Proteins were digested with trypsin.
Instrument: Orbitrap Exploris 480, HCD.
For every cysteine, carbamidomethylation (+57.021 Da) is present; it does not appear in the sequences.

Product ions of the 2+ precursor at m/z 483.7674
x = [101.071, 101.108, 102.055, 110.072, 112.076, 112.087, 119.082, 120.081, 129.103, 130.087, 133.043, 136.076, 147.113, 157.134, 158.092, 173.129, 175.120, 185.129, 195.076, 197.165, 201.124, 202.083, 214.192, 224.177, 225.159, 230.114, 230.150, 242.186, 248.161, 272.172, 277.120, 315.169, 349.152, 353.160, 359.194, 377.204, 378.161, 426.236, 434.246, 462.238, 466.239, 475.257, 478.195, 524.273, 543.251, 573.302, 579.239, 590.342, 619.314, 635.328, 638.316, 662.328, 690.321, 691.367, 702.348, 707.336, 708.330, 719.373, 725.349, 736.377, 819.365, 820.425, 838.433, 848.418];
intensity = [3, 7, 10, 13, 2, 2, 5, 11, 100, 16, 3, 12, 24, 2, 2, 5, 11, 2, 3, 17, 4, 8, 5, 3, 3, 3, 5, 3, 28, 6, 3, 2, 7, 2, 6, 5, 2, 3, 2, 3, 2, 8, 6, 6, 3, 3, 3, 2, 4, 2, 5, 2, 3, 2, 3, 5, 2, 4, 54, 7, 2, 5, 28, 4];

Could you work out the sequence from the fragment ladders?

A precursor at m/z 483.7674 with charge 2+ means a neutral mass of 965.520 Da.

From the C-terminus, the y series, with water plus one proton (19.018) as its origin:
y1 147.113: +128.095 = K
y2 248.161: +101.048 = T
y3 377.204: +129.043 = E
y4 524.273: +147.069 = F
y5 638.316: +114.043 = N
y6 725.349: +87.033 = S
y7 838.433: +113.084 = L/I
Whole peptide (MH+) minus the last y ion: 128.09 = K

Start at 1.007 (a proton) and follow the b series from the N-terminus:
b2 242.186: +241.179 = perhaps K + L/I (order unknown)
b 719.373: +477.187 = residues left unassigned
b 820.425: +101.052 = T
What is left from the last b ion to MH+ less water: 128.09 = K

The peptide KISNFETK is the match, with a theoretical mass of 965.518 Da. Caveat: nothing in these steps tells L from I.

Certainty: secure
Annotated peaks: a1 at 101.108; Imm-E at 102.055; Imm-F at 120.081; y1-H2O at 129.103; y1-NH3 at 130.087; y1 at 147.113; int. IS-CO at 173.129; int. IS at 201.124; int. SN at 202.083; a2 at 214.192; b2-H2O at 224.177; b2-NH3 at 225.159; y2-H2O at 230.150; b2 at 242.186; y2 at 248.161; int. FE at 277.120; int. ISN at 315.169; int. SNF at 349.152; y3-H2O at 359.194; y3 at 377.204; b4-NH3 at 426.236; int. ISNF at 462.238; prec-NH3++ at 475.257; int. SNFE at 478.195; y4 at 524.273; b5-NH3 at 573.302; y5 at 638.316; b6-NH3 at 702.348; y6-H2O at 707.336; b6 at 719.373; y6 at 725.349; b7 at 820.425; y7 at 838.433